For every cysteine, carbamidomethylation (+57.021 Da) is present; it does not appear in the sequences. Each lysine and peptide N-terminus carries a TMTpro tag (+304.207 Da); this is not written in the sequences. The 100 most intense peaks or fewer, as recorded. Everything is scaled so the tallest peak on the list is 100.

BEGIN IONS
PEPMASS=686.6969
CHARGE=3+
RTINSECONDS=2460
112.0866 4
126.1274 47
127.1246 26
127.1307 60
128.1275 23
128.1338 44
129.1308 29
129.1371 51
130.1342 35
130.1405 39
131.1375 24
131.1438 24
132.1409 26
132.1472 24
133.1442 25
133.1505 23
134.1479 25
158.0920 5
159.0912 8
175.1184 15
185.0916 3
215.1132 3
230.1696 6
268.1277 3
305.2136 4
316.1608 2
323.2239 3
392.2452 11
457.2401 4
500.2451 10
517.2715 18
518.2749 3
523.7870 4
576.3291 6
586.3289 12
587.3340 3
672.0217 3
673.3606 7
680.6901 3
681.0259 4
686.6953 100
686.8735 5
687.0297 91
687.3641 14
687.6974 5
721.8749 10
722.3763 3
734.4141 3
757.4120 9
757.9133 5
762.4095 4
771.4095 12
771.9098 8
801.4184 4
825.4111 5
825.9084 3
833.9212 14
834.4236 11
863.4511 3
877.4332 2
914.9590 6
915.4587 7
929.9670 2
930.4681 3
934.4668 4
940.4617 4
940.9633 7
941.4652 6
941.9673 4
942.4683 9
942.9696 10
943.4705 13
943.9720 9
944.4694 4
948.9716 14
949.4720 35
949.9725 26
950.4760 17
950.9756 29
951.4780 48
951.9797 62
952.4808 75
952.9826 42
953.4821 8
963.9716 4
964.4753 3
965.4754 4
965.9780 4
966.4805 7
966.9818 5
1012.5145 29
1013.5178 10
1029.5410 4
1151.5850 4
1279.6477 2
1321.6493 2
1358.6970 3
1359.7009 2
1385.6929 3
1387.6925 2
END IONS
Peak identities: 112.0866 (immonium R-NH3); 126.1274 (tag reporter); 127.1246 (tag reporter); 127.1307 (tag reporter); 128.1275 (tag reporter); 128.1338 (tag reporter); 129.1308 (tag reporter); 129.1371 (tag reporter); 130.1342 (tag reporter); 130.1405 (tag reporter); 131.1375 (tag reporter); 131.1438 (tag reporter); 132.1409 (tag reporter); 132.1472 (tag reporter); 133.1442 (tag reporter); 133.1505 (tag reporter); 134.1479 (tag reporter); 158.0920 (y1-NH3); 159.0912 (immonium W); 175.1184 (y1); 215.1132 (y2-NH3); 305.2136 (whole tag); 316.1608 (y3-NH3); 392.2452 (b1); 500.2451 (y5-NH3); 517.2715 (y5); 518.2749 (y5+i); 523.7870 (b6²⁺); 576.3291 (b3); 673.3606 (y7); 680.6901 (parent-H2O³⁺); 681.0259 (parent-H2O³⁺+i); 686.6953 (parent³⁺); 687.0297 (parent³⁺+i); 687.3641 (parent³⁺+2i); 687.6974 (parent³⁺+3i); 721.8749 (b10²⁺); 722.3763 (b10²⁺+i); 734.4141 (a4); 762.4095 (b4); 771.4095 (b11²⁺); 771.9098 (b11²⁺+i); 801.4184 (y8); 825.4111 (y15-NH3²⁺); 825.9084 (y15-NH3²⁺+i); 833.9212 (y15²⁺); 834.4236 (y15²⁺+i); 863.4511 (b13²⁺); 1012.5145 (y10); 1013.5178 (y10+i); 1029.5410 (b6-NH3); 1151.5850 (y11-NH3); 1279.6477 (y12-NH3)
Proposed sequence: SPSWQRPNQGVPSTGR (confidence 99%)
Theoretical neutral mass: 2057.0727 Da; Error: -1.9 ppm; Intensity explained: 64%; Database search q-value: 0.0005; Protein: PDZ and LIM domain protein 5 (PDLIM5, Q96HC4); Protein positions: 360-375; Organism: Homo sapiens; Residues whose order the peaks leave open: P2-S3, Q5-R6, P7-N8, P12-S13, T14-G15

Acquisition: Source organism: Homo sapiens. Cleavage enzyme: trypsin. The fragmentation method was HCD, and the measurements were made on Orbitrap Exploris 480.